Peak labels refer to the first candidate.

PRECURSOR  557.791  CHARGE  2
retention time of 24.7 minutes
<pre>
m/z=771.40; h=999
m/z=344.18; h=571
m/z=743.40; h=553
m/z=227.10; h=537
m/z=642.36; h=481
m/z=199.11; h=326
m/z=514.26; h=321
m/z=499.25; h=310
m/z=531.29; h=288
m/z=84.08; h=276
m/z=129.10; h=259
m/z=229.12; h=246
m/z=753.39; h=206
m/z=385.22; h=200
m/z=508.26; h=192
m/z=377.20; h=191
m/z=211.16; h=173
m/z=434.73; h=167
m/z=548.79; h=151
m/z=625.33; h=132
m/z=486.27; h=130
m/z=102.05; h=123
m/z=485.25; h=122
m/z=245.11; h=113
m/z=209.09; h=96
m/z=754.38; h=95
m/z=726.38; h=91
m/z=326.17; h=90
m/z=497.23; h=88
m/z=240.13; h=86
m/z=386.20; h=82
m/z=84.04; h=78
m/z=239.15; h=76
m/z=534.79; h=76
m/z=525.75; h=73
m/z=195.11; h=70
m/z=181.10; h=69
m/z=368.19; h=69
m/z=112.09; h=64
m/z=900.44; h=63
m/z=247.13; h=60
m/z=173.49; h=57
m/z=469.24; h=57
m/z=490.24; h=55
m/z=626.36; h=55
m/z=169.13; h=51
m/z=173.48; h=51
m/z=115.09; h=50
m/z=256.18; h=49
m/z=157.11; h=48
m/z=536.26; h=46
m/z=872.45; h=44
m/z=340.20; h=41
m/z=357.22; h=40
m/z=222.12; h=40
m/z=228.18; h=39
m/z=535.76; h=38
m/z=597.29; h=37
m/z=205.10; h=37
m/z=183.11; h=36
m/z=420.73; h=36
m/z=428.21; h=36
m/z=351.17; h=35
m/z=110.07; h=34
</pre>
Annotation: 247.13 (y2), 344.18 (y3), 256.18 (b2), 385.22 (b3), 514.26 (b4), 642.36 (b5), 771.40 (b6), 386.20 (b6²⁺), 434.73 (b7²⁺), 499.25 (b8²⁺), 229.12 (y2-H2O), 326.17 (y3-H2O), 239.15 (b2-NH3), 368.19 (b3-NH3), 497.23 (b4-NH3), 625.33 (b5-NH3), 753.39 (b6-H2O), 377.20 (b6-H2O²⁺), 490.24 (b8-H2O²⁺), 228.18 (a2), 357.22 (a3), 486.27 (a4), 743.40 (a6), 548.79 (precursor-H2O²⁺), 199.11 (int(EP-CO)), 209.09 (int(EP-H2O)), 227.10 (int(EP)), 84.04 (immonium E-H2O), 84.08 (immonium K-NH3), 102.05 (immonium E), 112.09 (immonium R-NH3)
Proposed peptides:
#1 RVEEKEPEV [near certain, 99%]
Mods: none; Formula: C47H79N13O18; Calculated monoisotopic mass: 1113.5666 Da; Cleavages seen: 7 of 8; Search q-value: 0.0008; Observed mass: 1113.567 Da; Residues the ladder does not order: R1-V2

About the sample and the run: Organism: Homo sapiens. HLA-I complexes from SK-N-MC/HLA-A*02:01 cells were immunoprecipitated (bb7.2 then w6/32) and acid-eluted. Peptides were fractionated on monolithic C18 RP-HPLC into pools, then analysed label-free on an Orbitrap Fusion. The sample: run type: fraction series; strain: SK-N-MC expressing HLA-A*02:01; material: cells; health: Ewing sarcoma; treatment: interferon gamma; dose: 100 IU/mL; time: 24 h; extract: HLA class I peptides (bb7.2 immunoprecipitation); fraction: 10. Was there a digestion step? No, the peptides were measured without protease treatment. Instrument: Orbitrap Fusion (fragmentation by HCD).